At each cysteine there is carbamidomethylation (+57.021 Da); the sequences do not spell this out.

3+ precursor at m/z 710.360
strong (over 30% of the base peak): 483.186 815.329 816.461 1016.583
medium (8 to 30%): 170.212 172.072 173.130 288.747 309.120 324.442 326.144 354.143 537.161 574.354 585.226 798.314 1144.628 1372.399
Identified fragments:
| m/z | ion |
|---|---|
| 173.130 | y3^2 |
| 574.354 | y6 |
| 816.461 | y9 |
| 1016.583 | y11 |
| 1144.628 | y12 |
| 354.143 | b4 |
| 483.186 | b5 |
| 815.329 | b8 |
| 798.314 | b8-NH3 |
| 172.072 | internal-GN |
Interpretation: [Gln->pyro-Glu]-QAGNEFNAGIQSIGNAGATVVK
Confidence in the match: very likely
Modifications: cyclisation to pyroglutamate on the N-terminus
Elemental formula: C91H145N27O32
Intensity explained: 75%
Protein match: Uncharacterized protein (RvY_14933, A0A1D1VUR3)
Position in protein: 49-70
Protein's organism: Ramazzottius varieornatus
Residues whose order the peaks leave open: Q1-N4, F6-A8, G9-I10, S12-I13, G14-A16, G17-T19, V20-K22

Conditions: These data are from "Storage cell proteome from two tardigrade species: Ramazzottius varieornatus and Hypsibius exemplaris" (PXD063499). The study's record names Ramazzottius varieornatus and Hypsibius exemplaris. Conditions of this sample: material: storage cells; treatment: starved 48 h. Enzyme used for proteolysis: trypsin. Instrument used: Orbitrap Exploris 480. Fragmentation used: HCD.